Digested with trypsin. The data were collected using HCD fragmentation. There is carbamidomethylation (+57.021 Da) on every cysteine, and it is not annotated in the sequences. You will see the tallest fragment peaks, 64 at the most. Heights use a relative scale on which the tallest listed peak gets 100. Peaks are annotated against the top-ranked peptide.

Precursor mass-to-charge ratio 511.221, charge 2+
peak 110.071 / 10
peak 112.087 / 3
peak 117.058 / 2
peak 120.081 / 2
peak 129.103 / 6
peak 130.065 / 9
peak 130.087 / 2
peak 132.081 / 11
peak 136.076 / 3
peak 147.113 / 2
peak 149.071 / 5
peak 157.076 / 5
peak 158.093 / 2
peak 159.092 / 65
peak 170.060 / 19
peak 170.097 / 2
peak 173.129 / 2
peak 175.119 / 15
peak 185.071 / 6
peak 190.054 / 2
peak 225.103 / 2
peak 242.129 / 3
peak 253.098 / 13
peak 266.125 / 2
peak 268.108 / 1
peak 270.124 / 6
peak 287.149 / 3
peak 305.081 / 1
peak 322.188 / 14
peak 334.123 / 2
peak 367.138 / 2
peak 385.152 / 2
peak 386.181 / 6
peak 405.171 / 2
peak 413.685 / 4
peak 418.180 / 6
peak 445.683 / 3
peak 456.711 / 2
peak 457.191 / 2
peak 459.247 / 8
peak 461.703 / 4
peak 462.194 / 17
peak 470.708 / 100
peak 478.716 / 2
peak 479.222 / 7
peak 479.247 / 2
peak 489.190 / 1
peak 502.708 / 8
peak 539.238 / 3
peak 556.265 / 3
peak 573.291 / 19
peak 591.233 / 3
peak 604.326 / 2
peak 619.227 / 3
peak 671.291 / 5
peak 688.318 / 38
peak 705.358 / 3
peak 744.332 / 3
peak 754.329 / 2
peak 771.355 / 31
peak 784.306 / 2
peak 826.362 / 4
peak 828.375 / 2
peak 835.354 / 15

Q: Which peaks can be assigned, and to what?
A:
175.12 → y1
322.19 → y2
459.25 → y3
573.29 → y4
287.15 → y4++
688.32 → y5
835.35 → y6
418.18 → y6++
334.12 → b2
158.09 → y1-NH3
556.27 → y4-NH3
671.29 → y5-NH3
771.36 → y6-CH4SO
386.18 → y6-CH4SO++
270.12 → b2-CH4SO
385.15 → b3-CH4SO
479.22 → p-CH4SO++
502.71 → p-NH3++
367.14 → int DNH
110.07 → imm(H)
112.09 → imm(R-NH3)
120.08 → imm(F)
159.09 → imm(W)

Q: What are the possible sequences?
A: WM(ox)DNHFR
Est. probability: 99%

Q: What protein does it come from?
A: Apolipoprotein C-III (Apoc3, P33622), residues 62 to 68.